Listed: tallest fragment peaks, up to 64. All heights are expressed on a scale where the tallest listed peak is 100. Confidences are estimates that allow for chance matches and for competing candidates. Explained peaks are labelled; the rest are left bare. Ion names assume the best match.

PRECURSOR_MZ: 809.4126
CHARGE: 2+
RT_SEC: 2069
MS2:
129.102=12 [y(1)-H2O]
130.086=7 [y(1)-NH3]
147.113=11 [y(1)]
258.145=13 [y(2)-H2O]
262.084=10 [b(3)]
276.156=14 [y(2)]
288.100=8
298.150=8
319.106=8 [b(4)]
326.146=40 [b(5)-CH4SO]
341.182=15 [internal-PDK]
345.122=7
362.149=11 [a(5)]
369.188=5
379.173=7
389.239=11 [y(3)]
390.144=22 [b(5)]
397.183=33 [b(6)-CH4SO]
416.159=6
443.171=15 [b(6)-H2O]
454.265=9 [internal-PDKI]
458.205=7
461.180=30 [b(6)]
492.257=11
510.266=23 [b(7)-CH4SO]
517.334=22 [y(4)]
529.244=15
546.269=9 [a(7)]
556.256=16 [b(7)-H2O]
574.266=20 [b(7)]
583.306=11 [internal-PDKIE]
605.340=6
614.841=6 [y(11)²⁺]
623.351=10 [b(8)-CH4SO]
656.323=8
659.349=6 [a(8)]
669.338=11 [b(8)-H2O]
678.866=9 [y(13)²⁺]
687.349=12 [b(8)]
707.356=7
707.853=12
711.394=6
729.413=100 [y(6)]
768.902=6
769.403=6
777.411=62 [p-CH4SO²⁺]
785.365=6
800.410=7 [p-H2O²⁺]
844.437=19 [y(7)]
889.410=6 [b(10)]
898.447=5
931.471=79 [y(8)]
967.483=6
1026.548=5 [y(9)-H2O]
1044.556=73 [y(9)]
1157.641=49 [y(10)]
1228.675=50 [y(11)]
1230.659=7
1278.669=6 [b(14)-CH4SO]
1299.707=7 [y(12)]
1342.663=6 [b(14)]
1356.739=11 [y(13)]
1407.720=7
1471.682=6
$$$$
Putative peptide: GGM(ox)GAALLSDPDKIEK (secure, 99%)
Mods: oxidation on M3; Calculated mass: 1616.8080 Da; Precursor mass error: +1.7 ppm; Share of listed intensity explained: 85%; Bond coverage: 12 of 15; Protein match: tRNA-dihydrouridine(20) synthase [NAD(P)+]-like (DUS2, Q9NX74); Precursor neutral mass: 1616.811 Da; Residues whose order the peaks leave open: G1-M3, P11-D12

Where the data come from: In terms of species, the sample is from Homo sapiens. Digestion: trypsin. Peptides were fragmented with HCD.